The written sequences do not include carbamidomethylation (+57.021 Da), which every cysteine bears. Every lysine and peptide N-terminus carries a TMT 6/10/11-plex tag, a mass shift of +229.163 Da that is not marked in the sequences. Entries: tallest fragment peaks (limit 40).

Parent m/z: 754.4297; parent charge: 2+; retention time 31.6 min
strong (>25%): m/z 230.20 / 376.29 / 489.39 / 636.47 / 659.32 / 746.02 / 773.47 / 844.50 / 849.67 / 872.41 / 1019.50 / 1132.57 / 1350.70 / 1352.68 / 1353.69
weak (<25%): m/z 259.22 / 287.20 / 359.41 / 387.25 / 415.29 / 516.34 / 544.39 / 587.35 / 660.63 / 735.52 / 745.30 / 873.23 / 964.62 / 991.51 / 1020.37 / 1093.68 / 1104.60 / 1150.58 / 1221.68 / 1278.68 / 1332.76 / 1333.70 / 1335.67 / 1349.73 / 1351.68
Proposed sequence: GQEDNVFIK, confident
Mods: only the fixed ones | Explained intensity: 64% | Bonds covered: 8 of 8 | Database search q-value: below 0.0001 | Organism: Mus musculus
Labelled peaks: a1 at 259.22, b1 at 287.20, y1 at 376.29, a2 at 387.25, b2 at 415.29, y2 at 489.39, a3 at 516.34, b3 at 544.39, y3 at 636.47, b4 at 659.32, y4 at 735.52, b5 at 773.47, y5 at 849.67, b6 at 872.41, b6 iso1 at 873.23, y6 at 964.62, a7 at 991.51, b7 at 1019.50, b7 iso1 at 1020.37, y7 at 1093.68, a8 at 1104.60, b8 at 1132.57, y8 at 1221.68

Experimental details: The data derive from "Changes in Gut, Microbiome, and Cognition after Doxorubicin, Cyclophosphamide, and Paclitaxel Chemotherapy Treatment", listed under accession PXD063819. The specimen is from Mus musculus. Digestion of the proteins employed trypsin. Instrument for these spectra: Orbitrap Eclipse. Fragment m/z values are accurate only to about 0.5.